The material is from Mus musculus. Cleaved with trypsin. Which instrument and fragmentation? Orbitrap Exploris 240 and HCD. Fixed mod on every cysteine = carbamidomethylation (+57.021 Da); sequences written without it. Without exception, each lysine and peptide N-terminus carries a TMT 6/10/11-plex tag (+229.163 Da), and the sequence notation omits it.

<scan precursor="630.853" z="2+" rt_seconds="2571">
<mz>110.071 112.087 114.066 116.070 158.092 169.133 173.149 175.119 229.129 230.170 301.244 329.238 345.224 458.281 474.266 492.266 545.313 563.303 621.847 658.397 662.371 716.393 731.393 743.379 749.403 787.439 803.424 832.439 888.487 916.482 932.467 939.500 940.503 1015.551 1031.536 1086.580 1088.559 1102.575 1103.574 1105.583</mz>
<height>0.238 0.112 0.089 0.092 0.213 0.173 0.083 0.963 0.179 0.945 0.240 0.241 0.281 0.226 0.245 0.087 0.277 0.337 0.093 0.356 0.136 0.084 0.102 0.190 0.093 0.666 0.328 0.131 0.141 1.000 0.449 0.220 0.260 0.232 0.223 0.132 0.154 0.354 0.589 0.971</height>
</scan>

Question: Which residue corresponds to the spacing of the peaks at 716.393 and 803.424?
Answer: It works out to 87.031, which fits serine (S) (residue mass 87.032).

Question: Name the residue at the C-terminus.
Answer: R, that is, arginine.

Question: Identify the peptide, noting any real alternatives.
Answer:
* VESLEEVAR, probability 0.99

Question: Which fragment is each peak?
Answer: 175.119 = y1+; 345.224 = y3+; 474.266 = y4+; 716.393 = y6+; 803.424 = y7+; 932.467 = y8+; 329.238 = b1+; 458.281 = b2+; 545.313 = b3+; 658.397 = b4+; 787.439 = b5+; 916.482 = b6+; 1015.551 = b7+; 1086.580 = b8+; 158.092 = y1-NH3+; 229.129 = y2-NH3+; 301.244 = a1+; 888.487 = a6+; 621.847 = p-H2O++; 112.087 = R-NH3 immonium; 230.170 = intact tag

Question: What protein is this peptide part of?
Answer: D-amino-acid oxidase (Dao, P18894), residues 163 to 171.